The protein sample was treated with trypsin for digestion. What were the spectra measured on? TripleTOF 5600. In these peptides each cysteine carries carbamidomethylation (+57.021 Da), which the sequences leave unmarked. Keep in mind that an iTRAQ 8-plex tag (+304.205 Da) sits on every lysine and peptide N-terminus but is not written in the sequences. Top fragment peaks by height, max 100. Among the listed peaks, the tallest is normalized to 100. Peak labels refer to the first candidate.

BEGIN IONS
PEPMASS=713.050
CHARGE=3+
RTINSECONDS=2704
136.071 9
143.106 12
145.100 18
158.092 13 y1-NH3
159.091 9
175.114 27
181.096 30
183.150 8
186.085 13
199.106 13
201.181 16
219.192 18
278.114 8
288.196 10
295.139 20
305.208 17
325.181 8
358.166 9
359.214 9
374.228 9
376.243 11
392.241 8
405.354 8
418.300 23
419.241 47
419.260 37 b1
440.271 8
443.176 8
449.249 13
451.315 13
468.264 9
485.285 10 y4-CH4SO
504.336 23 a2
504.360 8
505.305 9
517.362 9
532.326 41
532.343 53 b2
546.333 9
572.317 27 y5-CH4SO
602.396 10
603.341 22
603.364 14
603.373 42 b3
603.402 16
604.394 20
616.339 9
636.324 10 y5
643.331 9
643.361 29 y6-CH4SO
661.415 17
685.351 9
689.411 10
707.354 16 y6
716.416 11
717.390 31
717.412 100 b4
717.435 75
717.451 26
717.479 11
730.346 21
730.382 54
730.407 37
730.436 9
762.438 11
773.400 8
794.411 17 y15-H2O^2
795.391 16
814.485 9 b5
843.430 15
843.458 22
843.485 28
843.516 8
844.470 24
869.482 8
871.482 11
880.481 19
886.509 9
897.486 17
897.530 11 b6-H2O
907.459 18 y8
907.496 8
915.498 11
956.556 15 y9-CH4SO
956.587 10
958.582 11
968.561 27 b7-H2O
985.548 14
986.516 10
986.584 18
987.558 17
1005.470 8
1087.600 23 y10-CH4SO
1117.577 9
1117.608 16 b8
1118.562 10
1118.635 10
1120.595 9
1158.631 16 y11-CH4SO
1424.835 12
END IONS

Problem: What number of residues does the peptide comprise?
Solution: It has 17 residues.

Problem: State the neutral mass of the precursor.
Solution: Computed: 2136.128 Da. Method: (m/z − 1.00728) × 3.

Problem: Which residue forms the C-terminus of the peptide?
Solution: R, that is, arginine.

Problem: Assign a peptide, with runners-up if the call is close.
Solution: NIANPTAMLLSASNM(ox)LR [99%]

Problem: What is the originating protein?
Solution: Isocitrate dehydrogenase [NAD] subunit, mitochondrial (IDH3B, A0ABI7Z059), residues 318 to 334.

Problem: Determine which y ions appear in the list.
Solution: y5, y6 and y8.

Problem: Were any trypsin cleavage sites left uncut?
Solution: None were missed.